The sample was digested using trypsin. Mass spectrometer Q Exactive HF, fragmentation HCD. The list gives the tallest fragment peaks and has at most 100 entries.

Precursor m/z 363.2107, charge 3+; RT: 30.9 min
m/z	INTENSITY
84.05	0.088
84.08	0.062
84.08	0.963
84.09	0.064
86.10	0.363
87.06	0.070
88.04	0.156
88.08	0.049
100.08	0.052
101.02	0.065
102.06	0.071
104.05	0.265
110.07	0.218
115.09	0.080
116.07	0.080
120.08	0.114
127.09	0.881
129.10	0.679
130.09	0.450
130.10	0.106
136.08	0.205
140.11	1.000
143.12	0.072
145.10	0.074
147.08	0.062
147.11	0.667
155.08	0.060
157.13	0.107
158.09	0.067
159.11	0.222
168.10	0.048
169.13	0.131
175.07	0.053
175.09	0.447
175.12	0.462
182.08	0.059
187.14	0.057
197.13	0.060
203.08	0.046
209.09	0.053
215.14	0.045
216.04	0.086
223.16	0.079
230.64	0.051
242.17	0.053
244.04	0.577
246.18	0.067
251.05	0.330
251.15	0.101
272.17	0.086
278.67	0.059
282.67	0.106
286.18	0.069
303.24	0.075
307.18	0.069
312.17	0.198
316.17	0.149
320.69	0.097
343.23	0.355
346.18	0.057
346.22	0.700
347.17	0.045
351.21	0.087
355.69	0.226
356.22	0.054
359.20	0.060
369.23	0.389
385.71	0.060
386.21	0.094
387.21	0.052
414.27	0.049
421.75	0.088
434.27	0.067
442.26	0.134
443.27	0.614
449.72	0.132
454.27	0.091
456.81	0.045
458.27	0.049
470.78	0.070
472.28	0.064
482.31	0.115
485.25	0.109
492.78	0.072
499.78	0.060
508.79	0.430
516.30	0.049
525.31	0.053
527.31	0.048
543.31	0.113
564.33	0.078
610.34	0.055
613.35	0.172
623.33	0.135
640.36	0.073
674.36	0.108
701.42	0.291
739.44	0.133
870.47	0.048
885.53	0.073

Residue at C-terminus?
Residue: lysine (K).

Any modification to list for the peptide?
Yep: propionylation on K3.

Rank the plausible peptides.
* AMK[Propionyl]TKEPVK: 0.90

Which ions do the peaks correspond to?
y1 147.11, y2 246.18, y3 343.23, y4 472.28, y6 701.42, y6++ 351.21, y7++ 443.27, y8++ 508.79, b2 203.08, b3 387.21, y1-H2O 129.10, y1-NH3 130.09, y4-H2O 454.27, y7-H2O++ 434.27, a2 175.09, int. K[Propionyl]TK 414.27, int. K[Propionyl]TKE 543.31, imm. E-H2O 84.05, imm. K-NH3 84.08, imm. E 102.06, imm. M 104.05

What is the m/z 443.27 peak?
The peak at m/z 443.27 is assigned to y7++, which represents the last 7 residues (KTKEPVK), charge 2+.